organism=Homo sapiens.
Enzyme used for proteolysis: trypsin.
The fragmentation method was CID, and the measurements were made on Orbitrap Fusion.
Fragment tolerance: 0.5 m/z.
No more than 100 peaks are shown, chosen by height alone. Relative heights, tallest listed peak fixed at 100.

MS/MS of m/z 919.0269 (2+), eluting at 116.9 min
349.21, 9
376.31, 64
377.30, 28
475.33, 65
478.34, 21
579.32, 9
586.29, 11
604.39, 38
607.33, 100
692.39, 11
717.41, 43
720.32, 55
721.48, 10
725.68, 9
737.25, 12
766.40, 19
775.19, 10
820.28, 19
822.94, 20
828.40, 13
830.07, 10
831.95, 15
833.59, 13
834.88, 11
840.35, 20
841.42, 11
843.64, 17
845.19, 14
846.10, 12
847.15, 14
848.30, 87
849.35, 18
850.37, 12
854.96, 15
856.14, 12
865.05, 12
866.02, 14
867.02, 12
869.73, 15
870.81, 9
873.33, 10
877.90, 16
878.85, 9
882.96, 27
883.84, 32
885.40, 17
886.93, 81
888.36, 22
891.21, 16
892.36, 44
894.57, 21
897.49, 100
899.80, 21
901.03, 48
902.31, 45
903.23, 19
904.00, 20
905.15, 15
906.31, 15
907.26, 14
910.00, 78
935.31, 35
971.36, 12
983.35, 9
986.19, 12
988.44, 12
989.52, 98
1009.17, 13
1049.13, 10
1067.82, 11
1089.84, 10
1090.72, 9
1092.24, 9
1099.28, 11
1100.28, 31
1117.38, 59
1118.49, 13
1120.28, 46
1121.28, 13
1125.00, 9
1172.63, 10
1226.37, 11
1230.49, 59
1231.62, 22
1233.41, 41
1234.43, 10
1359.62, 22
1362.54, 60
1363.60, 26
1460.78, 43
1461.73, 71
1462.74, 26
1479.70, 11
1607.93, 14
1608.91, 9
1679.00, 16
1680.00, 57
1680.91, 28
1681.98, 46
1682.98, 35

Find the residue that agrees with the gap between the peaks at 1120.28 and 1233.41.
The step is 113.13; leucine or isoleucine (L/I) has residue mass 113.08 and matches it.

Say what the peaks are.
376.31,y1 +K(tmt)
475.33,y2 +V
604.39,y3 +E
717.41,y4 +L
902.31,y6 +GQ
989.52,y7 +S
1117.38,y8 +Q
1230.49,y9 +L
1359.62,y10 +E
1460.78,y11 +T
478.34,b2 +(tmt)-FT
607.33,b3 +E
720.32,b4 +L
848.30,b5 +Q
935.31,b6 +S
1120.28,b8 +GQ
1233.41,b9 +L
1362.54,b10 +E
1461.73,b11 +V
586.29,y3-H2O
828.40,y5-NH3
885.40,y6-NH3
349.21,a1
579.32,a3
692.39,a4
910.00,prec-H2O++
721.48,b4 M+1
849.35,b5 M+1
903.23,y6 M+1
1118.49,y8 M+1
1121.28,b8 M+1
1231.62,y9 M+1
1234.43,b9 M+1
1363.60,b10 M+1
1462.74,b11 M+1

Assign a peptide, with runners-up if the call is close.
* (tmt)-FTELQSGQLEVK(tmt): near certain, 99%

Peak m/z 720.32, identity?
m/z 720.32 corresponds to b4, i.e. the first 4 residues (FTEL), charge 1+.

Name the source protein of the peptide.
Anosmin-1 (ANOS1, P23352), residues 192 to 203.

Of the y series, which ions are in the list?
y1, y2, y3, y4, y6, y7, y8, y9, y10 and y11.